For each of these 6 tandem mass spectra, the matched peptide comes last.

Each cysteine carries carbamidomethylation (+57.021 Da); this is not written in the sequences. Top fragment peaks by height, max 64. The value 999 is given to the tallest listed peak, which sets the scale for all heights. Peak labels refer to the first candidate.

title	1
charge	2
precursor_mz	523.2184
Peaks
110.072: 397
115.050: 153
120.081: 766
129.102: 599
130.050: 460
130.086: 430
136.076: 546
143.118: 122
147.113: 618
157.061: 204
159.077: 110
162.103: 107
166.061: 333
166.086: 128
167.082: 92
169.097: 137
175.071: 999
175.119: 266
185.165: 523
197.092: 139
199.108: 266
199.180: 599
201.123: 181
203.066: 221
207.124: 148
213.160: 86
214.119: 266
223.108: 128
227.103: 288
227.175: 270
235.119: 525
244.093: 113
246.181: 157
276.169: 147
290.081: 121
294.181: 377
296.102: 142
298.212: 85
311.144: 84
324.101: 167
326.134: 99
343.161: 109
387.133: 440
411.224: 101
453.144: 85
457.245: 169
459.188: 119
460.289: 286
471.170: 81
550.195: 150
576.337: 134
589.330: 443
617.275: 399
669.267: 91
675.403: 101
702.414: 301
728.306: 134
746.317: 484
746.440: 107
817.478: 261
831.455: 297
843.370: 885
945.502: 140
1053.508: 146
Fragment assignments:
- 147.113: y1 +K
- 294.181: y2 +F
- 457.245: y3 +Y
- 617.275: y4 +C
- 746.317: y5 +E
- 843.370: y6 +P
- 203.066: b2 +DS
- 129.102: y1-H2O
- 130.086: y1-NH3
- 276.169: y2-H2O
- 728.306: y5-H2O
- 175.071: a2
- 387.133: int PEC
- 453.144: int ECY
- 471.170: int CYF
- 550.195: int PECY
- 120.081: immonium F
- 136.076: immonium Y
Likeliest peptide: DSPECYFK
Conf.: firm, 99%
Also possible: none close

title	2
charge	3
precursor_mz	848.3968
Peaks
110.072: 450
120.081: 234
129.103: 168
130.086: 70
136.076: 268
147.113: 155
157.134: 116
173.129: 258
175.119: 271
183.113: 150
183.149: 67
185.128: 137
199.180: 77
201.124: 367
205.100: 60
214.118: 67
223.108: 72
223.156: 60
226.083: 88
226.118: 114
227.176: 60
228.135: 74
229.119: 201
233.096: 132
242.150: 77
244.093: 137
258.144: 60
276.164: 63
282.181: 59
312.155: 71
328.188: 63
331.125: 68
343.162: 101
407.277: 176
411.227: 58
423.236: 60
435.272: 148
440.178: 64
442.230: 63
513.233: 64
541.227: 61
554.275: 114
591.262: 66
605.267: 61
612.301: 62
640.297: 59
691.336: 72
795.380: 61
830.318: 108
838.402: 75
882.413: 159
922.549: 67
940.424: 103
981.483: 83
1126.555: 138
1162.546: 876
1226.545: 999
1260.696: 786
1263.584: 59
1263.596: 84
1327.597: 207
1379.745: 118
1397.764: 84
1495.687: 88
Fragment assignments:
- 175.119: y1 +R
- 276.164: y2 +T
- 423.236: y3 +F
- 554.275: y4 +M
- 691.336: y5 +H
- 838.402: y6 +F
- 1226.545: y10
- 1327.597: y11 +T
- 201.124: b2 +LS
- 1162.546: y10-CH4SO
- 605.267: y10-NH3++
- 1263.596: y11-CH4SO
- 1495.687: y13-CH4SO
- 183.113: b2-H2O
- 312.155: b3-H2O
- 541.227: b5-NH3
- 640.297: b6-NH3
- 173.129: a2
- 328.188: int VEV
- 331.125: int SEN
- 343.162: int NVE
- 442.230: int NVEV
- 110.072: immonium H
- 120.081: immonium F
Likeliest peptide: LSENNVEVVTMTPGSM[Oxidation]FHMFTR
Conf.: good, 90%
Also possible: none close

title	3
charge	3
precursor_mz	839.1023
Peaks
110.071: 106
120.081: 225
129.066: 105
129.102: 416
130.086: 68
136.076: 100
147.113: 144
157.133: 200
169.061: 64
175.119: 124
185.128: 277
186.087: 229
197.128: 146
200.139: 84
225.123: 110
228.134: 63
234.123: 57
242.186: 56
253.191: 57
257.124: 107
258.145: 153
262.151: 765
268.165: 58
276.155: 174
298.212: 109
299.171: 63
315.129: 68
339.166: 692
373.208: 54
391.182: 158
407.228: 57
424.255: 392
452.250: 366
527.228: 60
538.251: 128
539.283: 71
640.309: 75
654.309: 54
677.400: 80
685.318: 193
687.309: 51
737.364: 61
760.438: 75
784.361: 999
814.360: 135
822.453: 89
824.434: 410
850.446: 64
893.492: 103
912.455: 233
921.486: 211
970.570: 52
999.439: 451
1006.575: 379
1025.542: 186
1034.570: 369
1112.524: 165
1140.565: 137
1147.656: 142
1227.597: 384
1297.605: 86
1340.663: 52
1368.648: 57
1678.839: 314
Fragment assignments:
- 147.113: y1 +K
- 276.155: y2 +E
- 391.182: y3 +D
- 538.251: y4 +F
- 685.318: y5 +F
- 814.360: y6 +E
- 999.439: y8 +GQ
- 1112.524: y9 +L
- 1297.605: y11 +GQ
- 1368.648: y12 +A
- 185.128: b2 +LA
- 298.212: b3 +I
- 677.400: b6 +IEH
- 824.434: b7 +M[Oxidation]
- 921.486: b8 +P
- 1034.570: b9 +L
- 1147.656: b10 +L
- 129.102: y1-H2O
- 130.086: y1-NH3
- 258.145: y2-H2O
- 760.438: b7-CH4SO
- 970.570: b9-CH4SO
- 157.133: a2
- 893.492: a8
- 1006.575: a9
- 257.124: int AGQ
- 299.171: int GQL
- 315.129: int GQE
- 527.228: int IEHM[Oxidation]
- 110.071: immonium H
- 120.081: immonium F
Likeliest peptide: LAIIEHM[Oxidation]PLLAGQLGQEFFDEK
Conf.: firm, 99%
Also possible: none close

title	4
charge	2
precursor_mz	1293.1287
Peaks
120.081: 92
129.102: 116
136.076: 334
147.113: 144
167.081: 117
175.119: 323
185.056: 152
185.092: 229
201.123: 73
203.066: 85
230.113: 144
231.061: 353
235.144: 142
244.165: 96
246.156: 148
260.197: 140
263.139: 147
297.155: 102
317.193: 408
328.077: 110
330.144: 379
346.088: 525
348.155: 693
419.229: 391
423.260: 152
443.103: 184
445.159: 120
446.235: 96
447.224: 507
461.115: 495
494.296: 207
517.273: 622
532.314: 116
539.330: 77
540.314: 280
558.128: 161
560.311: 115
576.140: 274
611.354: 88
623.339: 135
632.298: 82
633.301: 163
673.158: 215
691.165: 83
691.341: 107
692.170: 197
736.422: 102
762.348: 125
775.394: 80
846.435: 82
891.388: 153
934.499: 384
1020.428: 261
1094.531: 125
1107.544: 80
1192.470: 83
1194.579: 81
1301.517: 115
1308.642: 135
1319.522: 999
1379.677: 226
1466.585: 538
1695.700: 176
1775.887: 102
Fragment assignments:
- 147.113: y1 +K
- 260.197: y2 +L
- 423.260: y3 +Y
- 494.296: y4 +A
- 623.339: y5 +E
- 736.422: y6 +L
- 1308.642: y11
- 1379.677: y12 +A
- 185.092: b2 +PS
- 348.155: b3 +Y
- 447.224: b4 +V
- 560.311: b5 +L
- 775.394: b8 +SGA
- 846.435: b9 +A
- 129.102: y1-H2O
- 167.081: b2-H2O
- 330.144: b3-H2O
- 419.229: a4
- 532.314: a5
- 136.076: immonium Y
Likeliest peptide: PSYVLSGAAM[Oxidation]NVANSNQELEAYLK
Conf.: good, 90%
Also possible: none close

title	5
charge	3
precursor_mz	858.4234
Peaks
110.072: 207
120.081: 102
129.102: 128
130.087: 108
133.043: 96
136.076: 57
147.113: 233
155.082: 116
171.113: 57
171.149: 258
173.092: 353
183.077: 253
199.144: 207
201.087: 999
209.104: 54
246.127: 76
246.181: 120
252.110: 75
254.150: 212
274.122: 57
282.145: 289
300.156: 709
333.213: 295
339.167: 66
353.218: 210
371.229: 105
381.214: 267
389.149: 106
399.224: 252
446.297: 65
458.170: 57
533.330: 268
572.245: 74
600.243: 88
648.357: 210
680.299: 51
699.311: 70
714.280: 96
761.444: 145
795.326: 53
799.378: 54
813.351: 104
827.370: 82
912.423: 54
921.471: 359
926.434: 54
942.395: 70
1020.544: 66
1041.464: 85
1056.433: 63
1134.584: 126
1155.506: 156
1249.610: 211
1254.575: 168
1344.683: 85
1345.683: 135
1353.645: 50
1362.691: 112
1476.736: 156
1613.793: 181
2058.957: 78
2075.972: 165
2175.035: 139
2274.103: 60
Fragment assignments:
- 147.113: y1 +K
- 246.181: y2 +V
- 333.213: y3 +S
- 446.297: y4 +L
- 533.330: y5 +S
- 648.357: y6 +D
- 761.444: y7 +I
- 921.471: y8 +C
- 1020.544: y9 +V
- 1134.584: y10 +N
- 1249.610: y11 +D
- 1362.691: y12 +I
- 1476.736: y13 +N
- 1613.793: y14 +H
- 2075.972: y18
- 2175.035: y19 +V
- 2274.103: y20 +V
- 201.087: b2 +EA
- 300.156: b3 +V
- 399.224: b4 +V
- 129.102: y1-H2O
- 130.087: y1-NH3
- 1344.683: y12-H2O
- 2058.957: y18-NH3
- 183.077: b2-H2O
- 282.145: b3-H2O
- 381.214: b4-H2O
- 173.092: a2
- 371.229: a4
- 171.113: int AV
- 171.149: int VV-CO
- 199.144: int VV
- 209.104: int AH
- 246.127: int CI-CO
- 252.110: int HN
- 274.122: int CI
- 389.149: int CID
- 110.072: immonium H
- 120.081: immonium F
- 133.043: immonium C(cam)
- 1345.683: y12-H2O isotope
Likeliest peptide: EAVVVFDEAHNIDNVCIDSLSVK
Conf.: firm, 99%
Also possible: none close

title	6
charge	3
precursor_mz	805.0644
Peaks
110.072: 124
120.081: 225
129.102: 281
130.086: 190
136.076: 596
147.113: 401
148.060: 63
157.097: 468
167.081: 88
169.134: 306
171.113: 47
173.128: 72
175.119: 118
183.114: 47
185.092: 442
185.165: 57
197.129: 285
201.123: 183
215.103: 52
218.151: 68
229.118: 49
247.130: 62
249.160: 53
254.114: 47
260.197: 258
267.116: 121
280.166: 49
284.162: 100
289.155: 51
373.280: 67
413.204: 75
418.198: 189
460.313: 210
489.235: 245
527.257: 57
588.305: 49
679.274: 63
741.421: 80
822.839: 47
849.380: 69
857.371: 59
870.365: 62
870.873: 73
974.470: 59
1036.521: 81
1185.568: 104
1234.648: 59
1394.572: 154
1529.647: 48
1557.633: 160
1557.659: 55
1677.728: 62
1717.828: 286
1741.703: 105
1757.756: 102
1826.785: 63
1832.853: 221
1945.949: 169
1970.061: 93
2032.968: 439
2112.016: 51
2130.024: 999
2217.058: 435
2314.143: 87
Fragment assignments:
- 147.113: y1 +K
- 260.197: y2 +L
- 373.280: y3 +L
- 460.313: y4 +S
- 1717.828: y14
- 1832.853: y15 +D
- 1945.949: y16 +L
- 2032.968: y17 +S
- 2130.024: y18 +P
- 2217.058: y19 +S
- 197.129: b2 +VP
- 284.162: b3 +S
- 1677.728: b15
- 129.102: y1-H2O
- 130.086: y1-NH3
- 2112.016: y18-H2O
- 169.134: a2
- 157.097: int PS-CO
- 167.081: int PS-H2O
- 173.128: int SL-CO
- 183.114: int SL-H2O
- 185.092: int PS
- 201.123: int SL
- 229.118: int LD
- 413.204: int PSLD
- 136.076: immonium Y
Likeliest peptide: VPSPSLDSYSRDDEEYISLLK
Conf.: firm, 99%
Also possible: none close

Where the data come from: Organisms in this study: Spodoptera frugiperda and Trichoplusia ni. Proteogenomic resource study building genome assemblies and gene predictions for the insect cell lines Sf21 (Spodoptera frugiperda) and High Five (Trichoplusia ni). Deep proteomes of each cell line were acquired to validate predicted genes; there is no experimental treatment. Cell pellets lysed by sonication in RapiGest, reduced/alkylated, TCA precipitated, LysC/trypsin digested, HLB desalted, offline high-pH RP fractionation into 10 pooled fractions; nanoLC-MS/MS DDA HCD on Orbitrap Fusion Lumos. Digestion enzyme: trypsin. These are deconvoluted peaks, so an ion of higher charge, the precursor included, can appear at its 1+ m/z.